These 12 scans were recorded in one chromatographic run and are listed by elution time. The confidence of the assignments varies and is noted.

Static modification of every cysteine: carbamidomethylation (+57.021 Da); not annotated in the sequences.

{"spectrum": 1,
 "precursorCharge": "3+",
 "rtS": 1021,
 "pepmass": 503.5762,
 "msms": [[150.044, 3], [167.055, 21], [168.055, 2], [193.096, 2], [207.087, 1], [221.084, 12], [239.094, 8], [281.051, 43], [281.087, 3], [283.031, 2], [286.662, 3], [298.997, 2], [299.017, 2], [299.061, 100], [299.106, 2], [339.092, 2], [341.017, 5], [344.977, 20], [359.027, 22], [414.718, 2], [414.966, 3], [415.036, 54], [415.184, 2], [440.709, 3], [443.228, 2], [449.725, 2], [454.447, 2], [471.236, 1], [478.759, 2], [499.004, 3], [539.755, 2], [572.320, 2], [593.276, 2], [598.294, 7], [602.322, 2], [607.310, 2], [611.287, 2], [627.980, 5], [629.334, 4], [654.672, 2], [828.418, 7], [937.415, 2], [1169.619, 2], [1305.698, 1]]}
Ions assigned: y5 572.320; y5^2 286.662; y6 +G 629.334; y9^2 +PGD 449.725; b5 611.287; b9 937.415; y9-18^2 440.709; b5-18 593.276
Interpretation: HRESTPGDGPSVNR 0.60

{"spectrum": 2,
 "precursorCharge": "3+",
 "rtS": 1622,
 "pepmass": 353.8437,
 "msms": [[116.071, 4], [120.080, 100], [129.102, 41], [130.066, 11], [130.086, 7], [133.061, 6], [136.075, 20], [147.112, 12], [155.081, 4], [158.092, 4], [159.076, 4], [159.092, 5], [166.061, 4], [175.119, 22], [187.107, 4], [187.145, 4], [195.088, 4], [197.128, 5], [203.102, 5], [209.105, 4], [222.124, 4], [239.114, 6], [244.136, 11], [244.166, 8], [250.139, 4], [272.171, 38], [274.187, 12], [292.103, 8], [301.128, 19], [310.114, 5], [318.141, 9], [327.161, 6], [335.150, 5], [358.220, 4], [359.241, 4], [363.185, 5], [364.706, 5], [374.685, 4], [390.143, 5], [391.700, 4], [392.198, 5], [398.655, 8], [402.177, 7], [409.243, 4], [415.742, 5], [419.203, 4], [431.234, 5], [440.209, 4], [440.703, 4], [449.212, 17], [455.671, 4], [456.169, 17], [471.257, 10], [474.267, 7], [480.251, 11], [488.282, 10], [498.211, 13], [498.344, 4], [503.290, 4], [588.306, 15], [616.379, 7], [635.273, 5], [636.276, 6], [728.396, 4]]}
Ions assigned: y1 +R 175.119; y2 +P 272.171; y1-17 158.092; imm(W) 159.092
Interpretation: KTQWEDPR 0.80

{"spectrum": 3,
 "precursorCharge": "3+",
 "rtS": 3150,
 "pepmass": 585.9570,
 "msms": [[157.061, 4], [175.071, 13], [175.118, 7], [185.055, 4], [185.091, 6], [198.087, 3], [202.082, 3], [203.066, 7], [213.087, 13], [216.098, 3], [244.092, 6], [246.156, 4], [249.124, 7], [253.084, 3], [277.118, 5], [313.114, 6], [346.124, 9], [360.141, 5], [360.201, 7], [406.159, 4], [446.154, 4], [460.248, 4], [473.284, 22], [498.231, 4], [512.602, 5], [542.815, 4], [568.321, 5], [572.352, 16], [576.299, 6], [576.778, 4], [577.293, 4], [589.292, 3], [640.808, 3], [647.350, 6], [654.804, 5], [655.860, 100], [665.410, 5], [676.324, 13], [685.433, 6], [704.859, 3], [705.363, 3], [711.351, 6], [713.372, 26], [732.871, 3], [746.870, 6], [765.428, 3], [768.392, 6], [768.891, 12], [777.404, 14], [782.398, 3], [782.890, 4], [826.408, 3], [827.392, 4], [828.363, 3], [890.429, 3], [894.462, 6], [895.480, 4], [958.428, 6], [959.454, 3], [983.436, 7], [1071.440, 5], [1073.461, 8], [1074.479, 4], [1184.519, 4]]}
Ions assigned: y1 +R 175.118; y3 +QG 360.201; y4 +I 473.284; y5 +V 572.352; y6 +L 685.433; y9^2 +RDQ 542.815; y11^2 +PE 655.860; y12^2 +D 713.372; y13^2 +Q 777.404; b2 +DS 203.066; b4 +QD 446.154; b7 +PER 828.363; b9 +DQ 1071.440; b10 +L 1184.519; y11-17^2 647.350; y12-17^2 704.859; y13-18^2 768.392; y13-17^2 768.891; b2-18 185.055; b3-18 313.114; b7-17^2 406.159; a2 175.071; internal DP-28 185.091; internal SQ-18 198.087; internal DP 213.087; internal SQ 216.098; internal QD 244.092; internal DPER 498.231; y12-17^2 M+1 705.363
Interpretation: DSQDPERDQLVIQGR 0.99
PTMs: none; Calculated monoisotopic mass: 1754.8547 Da; Precursor error: -3.2 ppm

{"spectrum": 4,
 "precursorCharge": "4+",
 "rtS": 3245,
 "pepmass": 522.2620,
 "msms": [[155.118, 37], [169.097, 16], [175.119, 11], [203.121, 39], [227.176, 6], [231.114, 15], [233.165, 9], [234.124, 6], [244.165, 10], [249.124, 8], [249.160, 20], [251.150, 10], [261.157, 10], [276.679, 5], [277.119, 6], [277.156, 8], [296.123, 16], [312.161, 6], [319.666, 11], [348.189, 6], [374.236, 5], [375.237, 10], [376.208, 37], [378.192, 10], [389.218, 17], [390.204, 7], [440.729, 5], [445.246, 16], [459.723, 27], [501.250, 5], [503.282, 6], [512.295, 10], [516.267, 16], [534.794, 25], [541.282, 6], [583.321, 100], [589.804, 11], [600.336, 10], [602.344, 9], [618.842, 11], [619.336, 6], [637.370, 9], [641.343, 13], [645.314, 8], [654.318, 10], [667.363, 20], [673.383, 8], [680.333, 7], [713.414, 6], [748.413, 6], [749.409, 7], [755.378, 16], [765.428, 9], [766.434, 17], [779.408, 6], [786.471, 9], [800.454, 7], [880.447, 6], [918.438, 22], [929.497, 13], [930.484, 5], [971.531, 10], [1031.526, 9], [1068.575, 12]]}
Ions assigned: y1 +R 175.119; y3 +TV 375.237; y4 +H 512.295; y5 +E 641.343; y6 +N 755.378; y6^2 378.192; y7 +Y 918.438; y7^2 459.723; y8 +L 1031.526; y8^2 516.267; y9^2 +F 589.804; y10^2 +E 654.318; b2 +LH 251.150; b5^2 +KED 312.161; b6 +G 680.333; b7 +V 779.408; b7^2 390.204; y10-18^2 645.314
Interpretation: LHKEDGVEFLYNEHTVR 0.99
PTMs: none; Calculated monoisotopic mass: 2085.0280 Da; Precursor error: -4.3 ppm; Protein: Isoleucine--tRNA ligase, cytoplasmic (Iars1, G3HP24); Protein's organism: Cricetulus griseus

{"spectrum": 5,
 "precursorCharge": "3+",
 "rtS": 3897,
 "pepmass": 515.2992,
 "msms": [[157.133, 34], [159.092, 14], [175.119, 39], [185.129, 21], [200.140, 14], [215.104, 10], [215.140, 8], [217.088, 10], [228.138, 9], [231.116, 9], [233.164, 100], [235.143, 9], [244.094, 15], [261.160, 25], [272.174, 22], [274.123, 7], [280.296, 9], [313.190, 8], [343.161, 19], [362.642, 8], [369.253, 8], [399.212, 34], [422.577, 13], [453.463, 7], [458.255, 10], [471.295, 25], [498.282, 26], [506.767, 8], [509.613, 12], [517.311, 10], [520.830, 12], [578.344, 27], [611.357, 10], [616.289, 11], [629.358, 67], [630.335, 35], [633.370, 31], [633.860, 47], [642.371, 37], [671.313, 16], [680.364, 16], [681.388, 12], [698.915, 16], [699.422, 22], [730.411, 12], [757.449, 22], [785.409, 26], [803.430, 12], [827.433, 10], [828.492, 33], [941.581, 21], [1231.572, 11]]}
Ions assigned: y6 629.358; y7 +K 757.449; y8 +A 828.492; y9 +L 941.581; y9^2 471.295; y10^2 +V 520.830; y11^2 +D 578.344; y12^2 +Q 642.371; y13^2 +L 698.915; b2 +FL 261.160; y6-18 611.357; y12-18^2 633.370; y12-17^2 633.860; b9-17^2 498.282; a2 233.164; internal LA-28 157.133; internal LA 185.129; internal AK 200.140; internal DV 215.104; internal QD 244.094; internal QDV 343.161; y13^2 M+1 699.422
Interpretation: FLQDVLAKPQGTVK 0.99
PTMs: none; Calculated monoisotopic mass: 1542.8770 Da; Precursor error: -0.8 ppm; Protein: Aspartate--tRNA ligase, mitochondrial (Dars2, G3GZL2); Protein's organism: Cricetulus griseus

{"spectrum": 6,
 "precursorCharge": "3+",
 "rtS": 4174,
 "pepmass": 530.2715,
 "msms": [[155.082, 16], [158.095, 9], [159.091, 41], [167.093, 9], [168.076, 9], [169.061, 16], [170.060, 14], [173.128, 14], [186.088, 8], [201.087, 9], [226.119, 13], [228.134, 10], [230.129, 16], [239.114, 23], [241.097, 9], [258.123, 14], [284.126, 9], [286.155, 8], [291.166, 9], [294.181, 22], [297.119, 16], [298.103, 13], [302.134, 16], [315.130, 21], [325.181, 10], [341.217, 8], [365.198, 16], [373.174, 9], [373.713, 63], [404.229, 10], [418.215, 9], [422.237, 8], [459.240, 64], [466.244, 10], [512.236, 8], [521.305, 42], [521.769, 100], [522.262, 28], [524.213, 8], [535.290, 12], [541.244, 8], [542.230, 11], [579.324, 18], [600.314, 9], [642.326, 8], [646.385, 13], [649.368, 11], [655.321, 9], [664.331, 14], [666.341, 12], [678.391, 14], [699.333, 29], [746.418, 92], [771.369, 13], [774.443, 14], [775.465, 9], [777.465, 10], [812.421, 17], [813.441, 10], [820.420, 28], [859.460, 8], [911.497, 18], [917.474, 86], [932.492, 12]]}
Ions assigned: y4 535.290; y5 +E 664.331; y7 +GV 820.420; y8 +P 917.474; y8^2 459.240; y12^2 666.341; b2 +WA 258.123; b5-18 541.244; a2 230.129; internal AET 302.134; internal AAET 373.174; internal PGVEE 512.236; imm(W) 159.091
Interpretation: WAAETLPGVEEMKK 0.90
PTMs: none; Calculated monoisotopic mass: 1587.7967 Da; Precursor error: -2.5 ppm

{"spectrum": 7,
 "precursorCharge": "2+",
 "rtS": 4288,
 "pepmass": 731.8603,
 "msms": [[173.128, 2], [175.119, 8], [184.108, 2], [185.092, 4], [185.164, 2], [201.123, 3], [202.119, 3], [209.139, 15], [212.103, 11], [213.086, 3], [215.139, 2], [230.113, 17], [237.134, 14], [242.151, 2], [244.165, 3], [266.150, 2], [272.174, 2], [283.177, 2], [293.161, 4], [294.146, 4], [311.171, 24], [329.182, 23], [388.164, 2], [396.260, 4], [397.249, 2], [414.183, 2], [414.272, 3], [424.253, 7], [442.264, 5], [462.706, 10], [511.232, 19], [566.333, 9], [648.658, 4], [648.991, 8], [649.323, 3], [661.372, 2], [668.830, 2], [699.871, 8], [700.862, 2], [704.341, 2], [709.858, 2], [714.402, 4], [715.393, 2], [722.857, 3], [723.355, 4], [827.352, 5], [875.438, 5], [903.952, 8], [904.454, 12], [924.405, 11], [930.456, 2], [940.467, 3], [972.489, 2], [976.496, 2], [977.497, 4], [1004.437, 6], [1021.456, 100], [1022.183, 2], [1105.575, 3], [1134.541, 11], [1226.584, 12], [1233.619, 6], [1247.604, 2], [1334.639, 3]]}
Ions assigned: y1 +R 175.119; y6 827.352; y6^2 414.183; y7 +P 924.405; y7^2 462.706; y8 +P 1021.456; y8^2 511.232; y9 +I 1134.541; y10 +V 1233.619; b2 +QT 230.113; b3 +V 329.182; b4 +I 442.264; y8-17 1004.437; b2-18 212.103; b2-17 213.086; b3-18 311.171; b4-18 424.253; a2 202.119; a4 414.272; p-18^2 722.857; p-17^2 723.355; internal TV-28 173.128; internal TV 201.123
Interpretation: QTVIPPPMCTYR 0.99
PTMs: only the fixed ones; Calculated monoisotopic mass: 1461.7108 Da; Precursor error: -3.3 ppm; Protein: Elongator complex protein 1 (Elp1, G3H9F5); Protein's organism: Cricetulus griseus

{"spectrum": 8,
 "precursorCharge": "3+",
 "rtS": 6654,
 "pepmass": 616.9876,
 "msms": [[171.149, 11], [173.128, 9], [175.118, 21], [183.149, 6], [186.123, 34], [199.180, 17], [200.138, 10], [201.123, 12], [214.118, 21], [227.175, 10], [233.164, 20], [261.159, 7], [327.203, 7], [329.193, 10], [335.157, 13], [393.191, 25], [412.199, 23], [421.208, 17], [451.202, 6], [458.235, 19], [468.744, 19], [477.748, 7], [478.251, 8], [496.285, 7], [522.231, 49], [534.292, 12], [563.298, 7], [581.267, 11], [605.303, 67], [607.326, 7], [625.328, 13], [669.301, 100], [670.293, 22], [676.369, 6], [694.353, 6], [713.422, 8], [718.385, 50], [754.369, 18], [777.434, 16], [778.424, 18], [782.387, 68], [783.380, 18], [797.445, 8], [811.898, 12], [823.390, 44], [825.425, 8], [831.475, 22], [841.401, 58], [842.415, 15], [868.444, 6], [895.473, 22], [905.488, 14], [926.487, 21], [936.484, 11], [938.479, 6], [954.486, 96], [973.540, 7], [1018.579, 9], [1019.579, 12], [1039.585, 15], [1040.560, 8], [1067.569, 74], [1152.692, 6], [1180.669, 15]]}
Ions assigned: y1 +R 175.118; y3 +AM[+15.9949] 393.191; y4 +E 522.231; y5 +F 669.301; y5^2 335.157; y6 +L 782.387; y7 +L 895.473; b4 496.285; b5 +E 625.328; b6 +E 754.369; b7 +S 841.401; b7^2 421.208; b8 +L 954.486; b8^2 477.748; b9 +L 1067.569; b9^2 534.292; b10 +L 1180.669; y3-64 329.193; y4-64 458.235; y5-64 605.303; y6-64 718.385; y7-64 831.475; b5-18 607.326; b7-18 823.390; b7-18^2 412.199; b8-18 936.484; b8-18^2 468.744; a8 926.487; internal SL-28 173.128; internal LL-28 199.180; internal SL 201.123; internal LL 227.175; internal LF-28 233.164; internal LF 261.159; b8^2 M+1 478.251
Interpretation: ERPIEESLLLFEAM[+15.9949]R 0.99
PTMs: oxidation on M14; Calculated monoisotopic mass: 1847.9451 Da; Precursor error: -2.2 ppm

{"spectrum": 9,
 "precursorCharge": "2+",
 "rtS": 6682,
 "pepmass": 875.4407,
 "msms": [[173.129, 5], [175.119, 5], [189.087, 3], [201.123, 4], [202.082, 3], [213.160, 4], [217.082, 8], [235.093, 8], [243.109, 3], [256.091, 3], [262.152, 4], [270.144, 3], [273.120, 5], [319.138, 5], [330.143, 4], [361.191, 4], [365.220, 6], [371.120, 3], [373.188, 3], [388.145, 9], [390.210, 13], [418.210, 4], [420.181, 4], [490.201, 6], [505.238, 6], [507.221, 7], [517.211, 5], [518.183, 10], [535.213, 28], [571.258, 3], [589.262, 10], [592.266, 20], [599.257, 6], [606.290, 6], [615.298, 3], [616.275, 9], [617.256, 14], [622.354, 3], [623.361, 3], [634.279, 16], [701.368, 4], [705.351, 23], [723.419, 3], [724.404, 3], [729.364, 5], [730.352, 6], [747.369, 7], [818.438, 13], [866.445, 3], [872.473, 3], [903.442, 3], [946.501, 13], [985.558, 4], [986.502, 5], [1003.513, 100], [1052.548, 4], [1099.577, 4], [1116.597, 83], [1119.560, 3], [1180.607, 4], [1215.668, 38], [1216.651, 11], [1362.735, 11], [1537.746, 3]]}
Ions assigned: y1 +R 175.119; y2 +S 262.152; y3 +Q 390.210; y4 +D 505.238; y5 +S 592.266; y6 +L 705.351; y7 +I 818.438; y8 +Q 946.501; y9 +G 1003.513; y10 +I 1116.597; y11 +V 1215.668; y12 +F 1362.735; b2 +DT 217.082; b4 +GN 388.145; b5 +F 535.213; b6 +V 634.279; b7 +I 747.369; y3-17 373.188; y9-17 986.502; y10-17 1099.577; b3-18 256.091; b4-17 371.120; b5-18 517.211; b5-17 518.183; b6-18 616.275; b6-17 617.256; b7-18 729.364; b7-17 730.352; a2 189.087; a5 507.221; a6 606.290; p-18^2 866.445; internal LS-28 173.129; internal LS 201.123; internal VI 213.160; internal TGN 273.120; internal GNF 319.138; internal GNFV 418.210
Interpretation: DTGNFVIGQILSDQSR 0.99
PTMs: none; Calculated monoisotopic mass: 1748.8693 Da; Precursor error: -1.4 ppm

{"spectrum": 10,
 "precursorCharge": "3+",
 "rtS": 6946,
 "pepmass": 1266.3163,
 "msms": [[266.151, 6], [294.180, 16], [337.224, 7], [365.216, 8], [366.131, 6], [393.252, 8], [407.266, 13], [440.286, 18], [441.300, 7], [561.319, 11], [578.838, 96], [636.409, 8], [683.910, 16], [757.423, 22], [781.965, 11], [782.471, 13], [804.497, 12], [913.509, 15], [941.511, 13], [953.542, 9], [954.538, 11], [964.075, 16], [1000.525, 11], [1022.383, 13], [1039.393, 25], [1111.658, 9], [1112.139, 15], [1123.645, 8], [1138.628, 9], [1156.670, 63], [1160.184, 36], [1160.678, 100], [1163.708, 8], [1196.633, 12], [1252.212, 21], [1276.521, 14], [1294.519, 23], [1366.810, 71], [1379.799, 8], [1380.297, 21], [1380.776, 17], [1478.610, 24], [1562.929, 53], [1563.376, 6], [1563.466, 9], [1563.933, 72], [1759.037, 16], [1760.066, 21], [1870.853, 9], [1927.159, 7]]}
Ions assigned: y4 440.286; y6 +PV 636.409; y8 +PA 804.497; y12 1156.670; y12^2 578.838; y14 +PL 1366.810; y14^2 683.910; y16 +PV 1562.929; y16^2 781.965; y18 +PV 1759.037; y20 +PA 1927.159; y20^2 964.075; y23^2 +PPT 1111.658; y24^2 +P 1160.184; y26^2 +PS 1252.212; y29^2 +PSA 1379.799; b10 1039.393; b13 +PSA 1294.519; b15 +PS 1478.610; b19 1870.853; b13-18 1276.521; internal PAP 266.151; internal PVP 294.180; internal PAPV 365.216; internal PVPV 393.252; internal PVPL 407.266; y16^2 M+1 782.471; y29^2 M+1 1380.297; y16 M+1 1563.933
Interpretation: MEYGPSSADTPSAPSPPPTPAPVPVPLPPSAPAPVPVPK 0.90
PTMs: none; Calculated monoisotopic mass: 3795.9434 Da; Precursor error: -4.3 ppm

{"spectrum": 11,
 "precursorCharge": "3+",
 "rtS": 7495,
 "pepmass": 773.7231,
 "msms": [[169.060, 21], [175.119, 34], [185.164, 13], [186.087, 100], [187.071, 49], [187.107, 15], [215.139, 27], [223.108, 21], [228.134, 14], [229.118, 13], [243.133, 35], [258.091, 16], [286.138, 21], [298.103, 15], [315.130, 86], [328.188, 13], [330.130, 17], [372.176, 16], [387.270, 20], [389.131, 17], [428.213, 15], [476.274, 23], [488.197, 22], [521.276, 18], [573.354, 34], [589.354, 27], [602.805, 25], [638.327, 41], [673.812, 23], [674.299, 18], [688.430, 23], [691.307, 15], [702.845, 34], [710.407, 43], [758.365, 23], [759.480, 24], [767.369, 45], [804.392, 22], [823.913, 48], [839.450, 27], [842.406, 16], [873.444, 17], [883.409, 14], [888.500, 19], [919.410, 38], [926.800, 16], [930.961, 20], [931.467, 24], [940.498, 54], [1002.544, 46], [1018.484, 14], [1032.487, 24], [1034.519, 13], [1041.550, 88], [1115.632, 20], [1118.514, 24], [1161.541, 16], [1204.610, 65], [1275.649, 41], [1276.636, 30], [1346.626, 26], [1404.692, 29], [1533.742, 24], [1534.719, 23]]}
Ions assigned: y4 476.274; y5 +L 589.354; y6 +V 688.430; y8 +EA 888.500; y9 +N 1002.544; y10 +L 1115.632; b2 +GE 187.071; b3 +V 286.138; b2-18 169.060
Interpretation: GEVPCMVTTASALNEAVLSELK 0.90
PTMs: only the fixed ones; Calculated monoisotopic mass: 2318.1498 Da; Precursor error: -1.0 ppm
Probable co-eluting peptide: NAEIGNKDFELDVLEEAYTTEHWLVR/4 at m/z 773.63, with y1 175.119; b2 186.087; b3 315.130; y3 387.270; b4 428.213; y4 573.354; y5 710.407; y6 839.450; y7 940.498; y8 1041.550; b10 1118.514; y9 1204.610; y10 1275.649; b12 1346.626; y11 1404.692

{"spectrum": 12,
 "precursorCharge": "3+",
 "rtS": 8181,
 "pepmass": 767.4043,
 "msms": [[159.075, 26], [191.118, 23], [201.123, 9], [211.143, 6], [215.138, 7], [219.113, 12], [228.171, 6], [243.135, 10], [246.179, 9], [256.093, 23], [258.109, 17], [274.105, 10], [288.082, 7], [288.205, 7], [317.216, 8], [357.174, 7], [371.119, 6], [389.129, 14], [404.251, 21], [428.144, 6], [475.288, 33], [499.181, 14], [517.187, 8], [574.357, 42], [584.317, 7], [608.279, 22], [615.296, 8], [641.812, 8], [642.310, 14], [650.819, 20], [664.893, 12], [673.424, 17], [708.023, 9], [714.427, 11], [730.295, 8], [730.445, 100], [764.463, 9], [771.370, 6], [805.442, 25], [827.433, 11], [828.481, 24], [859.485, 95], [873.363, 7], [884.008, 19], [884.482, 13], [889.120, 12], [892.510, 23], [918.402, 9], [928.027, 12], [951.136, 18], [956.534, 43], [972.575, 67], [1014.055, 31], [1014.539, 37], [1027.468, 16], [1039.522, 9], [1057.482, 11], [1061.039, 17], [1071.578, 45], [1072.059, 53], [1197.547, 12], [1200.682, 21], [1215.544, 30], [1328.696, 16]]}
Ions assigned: y2 +VK 246.179; y3 +A 317.216; y4 +S 404.251; y5 +A 475.288; y6 +V 574.357; y7 +V 673.424; y8 +G 730.445; y9 +E 859.485; y10 +L 972.575; y12 +DI 1200.682; y13^2 +K 664.893; y14^2 +V 714.427; y16^2 +EV 828.481; y17^2 +Q 892.510; y18^2 +A 928.027; y19^2 +G 956.534; y20^2 +D 1014.055; y21^2 +D 1071.578; b2 +GT 159.075; b3 +D 274.105; b4 +D 389.129; b6 +GA 517.187; b9 +QEV 873.363; b12 +VKD 1215.544; b12^2 608.279; y2-18 228.171; y17-17^2 884.008; b3-18 256.093; b4-18 371.119; b5-18 428.144; b6-18 499.181; b12-18 1197.547; internal LE-28 215.138; internal LE 243.135; internal QE 258.109; internal DDG 288.082; internal QEV 357.174
Interpretation: GTDDGAQEVVKDILEGVVASAVK 0.99
PTMs: none; Calculated monoisotopic mass: 2299.1907 Da; Precursor error: +0.2 ppm

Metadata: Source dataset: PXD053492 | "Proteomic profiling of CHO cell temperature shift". organism=Cricetulus griseus. Recorded for this sample: strain: CHO-K1 (monoclonal antibody producing); material: cells; medium: SFM-II; treatment: 37 °C (no shift). enzyme=trypsin. Precursors were fragmented using HCD; instrument: Orbitrap Eclipse.